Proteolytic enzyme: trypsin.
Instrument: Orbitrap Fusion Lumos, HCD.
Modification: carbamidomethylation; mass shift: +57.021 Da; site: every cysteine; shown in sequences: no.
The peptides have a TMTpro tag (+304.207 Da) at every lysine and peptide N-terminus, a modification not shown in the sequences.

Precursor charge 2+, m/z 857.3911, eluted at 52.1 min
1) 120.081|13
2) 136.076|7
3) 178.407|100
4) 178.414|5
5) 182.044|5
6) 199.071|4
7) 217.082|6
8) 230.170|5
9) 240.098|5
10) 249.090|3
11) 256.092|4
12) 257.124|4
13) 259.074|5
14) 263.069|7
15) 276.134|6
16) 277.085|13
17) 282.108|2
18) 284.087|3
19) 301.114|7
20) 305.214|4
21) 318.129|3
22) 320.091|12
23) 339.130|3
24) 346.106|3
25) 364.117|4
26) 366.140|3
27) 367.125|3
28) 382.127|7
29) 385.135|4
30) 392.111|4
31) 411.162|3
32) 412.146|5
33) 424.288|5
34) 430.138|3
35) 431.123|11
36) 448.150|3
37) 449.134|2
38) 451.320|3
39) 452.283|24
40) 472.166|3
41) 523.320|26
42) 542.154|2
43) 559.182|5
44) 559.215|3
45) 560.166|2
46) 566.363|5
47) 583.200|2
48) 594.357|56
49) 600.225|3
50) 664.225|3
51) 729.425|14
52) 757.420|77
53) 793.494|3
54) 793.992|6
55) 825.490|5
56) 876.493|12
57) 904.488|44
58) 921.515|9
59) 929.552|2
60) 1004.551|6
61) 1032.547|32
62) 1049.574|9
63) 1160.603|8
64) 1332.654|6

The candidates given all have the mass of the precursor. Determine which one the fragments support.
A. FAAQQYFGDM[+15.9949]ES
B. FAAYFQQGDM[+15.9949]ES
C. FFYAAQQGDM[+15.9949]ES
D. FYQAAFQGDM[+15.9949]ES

Answer: B
b and y ions matched in the spectrum: 6 for A, 9 for B, 6 for C and 5 for D.

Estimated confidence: near certain
Assignments:
382.127	y3
452.283	b1
523.320	b2
594.357	b3
757.420	b4
904.488	b5
1032.547	b6
1160.603	b7
1332.654	b9
217.082	y2-H2O
318.129	y3-CH4SO
364.117	y3-H2O
664.225	y6-H2O
424.288	a1
566.363	a3
729.425	a4
876.493	a5
1004.551	a6
249.090	internal-M[+15.9949]E-CO
257.124	internal-QQ
259.074	internal-M[+15.9949]E-H2O
263.069	internal-DM[+15.9949]
276.134	internal-FQ
277.085	internal-M[+15.9949]E
301.114	internal-QGD
320.091	internal-GDM[+15.9949]
392.111	internal-DM[+15.9949]E
448.150	internal-QGDM[+15.9949]
449.134	internal-GDM[+15.9949]E
120.081	imm(F)
136.076	imm(Y)
305.214	tag ion